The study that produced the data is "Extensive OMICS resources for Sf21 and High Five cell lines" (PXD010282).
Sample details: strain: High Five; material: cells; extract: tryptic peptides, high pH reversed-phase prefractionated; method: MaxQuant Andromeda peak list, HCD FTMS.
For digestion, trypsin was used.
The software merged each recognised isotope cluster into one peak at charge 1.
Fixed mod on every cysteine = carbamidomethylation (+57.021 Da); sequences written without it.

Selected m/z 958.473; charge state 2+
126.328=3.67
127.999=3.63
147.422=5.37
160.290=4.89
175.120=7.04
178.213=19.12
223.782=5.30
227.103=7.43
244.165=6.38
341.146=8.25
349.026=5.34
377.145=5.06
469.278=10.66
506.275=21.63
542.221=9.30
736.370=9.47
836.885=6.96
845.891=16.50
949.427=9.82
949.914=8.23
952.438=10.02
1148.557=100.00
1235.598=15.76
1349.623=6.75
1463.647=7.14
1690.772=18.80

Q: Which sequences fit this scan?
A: LIPENNSPVTDTEPAYR, near certain, 99%

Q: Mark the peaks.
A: 175.120 -> y1, 227.103 -> internal-PE, 341.146 -> internal-PEN, 506.275 -> y4, 542.221 -> internal-PENNS, 736.370 -> y6, 836.885 -> y15-17^2+, 952.438 -> y8, 1148.557 -> y10, 1235.598 -> y11, 1349.623 -> y12

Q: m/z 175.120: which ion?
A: m/z 175.120, ion y1, the last residue (R), charge 1+.

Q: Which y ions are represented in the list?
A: y1, y4, y6, y8, y10, y11 and y12.